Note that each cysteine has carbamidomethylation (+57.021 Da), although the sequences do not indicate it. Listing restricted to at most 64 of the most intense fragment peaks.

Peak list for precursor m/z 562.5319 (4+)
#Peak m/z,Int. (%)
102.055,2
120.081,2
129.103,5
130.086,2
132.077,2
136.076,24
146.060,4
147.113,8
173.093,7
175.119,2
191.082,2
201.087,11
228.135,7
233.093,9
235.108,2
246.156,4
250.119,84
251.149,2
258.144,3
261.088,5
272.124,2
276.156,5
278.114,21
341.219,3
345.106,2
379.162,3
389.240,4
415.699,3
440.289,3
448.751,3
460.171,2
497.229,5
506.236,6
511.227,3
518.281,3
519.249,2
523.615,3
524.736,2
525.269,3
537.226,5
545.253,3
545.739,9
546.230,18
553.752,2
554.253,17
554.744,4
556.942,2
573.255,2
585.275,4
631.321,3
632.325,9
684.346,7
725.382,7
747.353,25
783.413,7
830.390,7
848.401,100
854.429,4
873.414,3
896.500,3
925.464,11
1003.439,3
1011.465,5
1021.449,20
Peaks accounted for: E immonium 102.055, y1-18 129.103, y1-17 130.086, Y immonium 136.076, y1 147.113, y8^2 519.249, y14-18^2 873.414
Peptide call: NQQLINQQKDPDTEEYRK [60%]
Neutral mass: 2246.098 Da
Looks chimeric with: GAVIVVSHDAR (2+, m/z 562.31): y1 175.119, b3 228.135, y2 246.156, b4 341.219, b5 440.289, y5 585.275, y6 684.346, y7 783.413, y8 896.500

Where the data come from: Sample source (organism): Mus musculus. The sample: genotype: wild type; health: healthy. Digestion protease: trypsin. Fragmentation by HCD; spectra measured on Q Exactive HF-X.